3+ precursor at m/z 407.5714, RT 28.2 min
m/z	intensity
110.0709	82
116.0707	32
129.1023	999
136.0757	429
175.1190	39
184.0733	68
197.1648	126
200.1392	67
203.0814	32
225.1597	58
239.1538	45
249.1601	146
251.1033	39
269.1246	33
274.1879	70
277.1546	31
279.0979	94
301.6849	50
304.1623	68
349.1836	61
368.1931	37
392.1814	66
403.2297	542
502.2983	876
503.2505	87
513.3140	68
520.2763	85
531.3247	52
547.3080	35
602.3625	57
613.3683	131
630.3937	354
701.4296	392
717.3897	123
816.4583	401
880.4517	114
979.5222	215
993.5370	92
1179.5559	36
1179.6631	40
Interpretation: KLYDAKVERV
P(correct): 99%
Modifications: none; Molecular formula: C55H93N15O16; Theoretical neutral mass: 1219.6925 Da; Error: -0.1 ppm; Matched intensity: 65%; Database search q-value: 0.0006; Protein's organism: Homo sapiens; Observed mass: 1219.692 Da; Stretches of unproven order: K1-L2, R9-V10
Interpreted peaks: Y immonium = 136.0757 | AK internal = 200.1392 | b2-NH3 = 225.1597 | LY-CO internal = 249.1601 | YD-CO internal = 251.1033 | y2 = 274.1879 | LY internal = 277.1546 | YD internal = 279.0979 | LYD internal = 392.1814 | y3 = 403.2297 | y4 = 502.2983 | b4-NH3 = 503.2505 | KVER internal = 513.3140 | b4 = 520.2763 | y5-NH3 = 613.3683 | y5 = 630.3937 | y6 = 701.4296 | y7 = 816.4583 | y8 = 979.5222

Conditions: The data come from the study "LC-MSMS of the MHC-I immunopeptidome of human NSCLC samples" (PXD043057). The sample comes from Homo sapiens. Sample details: material: lung tumor tissue; clinical group: non-small cell lung carcinoma; extract: MHC class I immunoprecipitation (W6/32), eluted peptides. Digestion enzyme: none used. Acquisition instrument: orbitrap.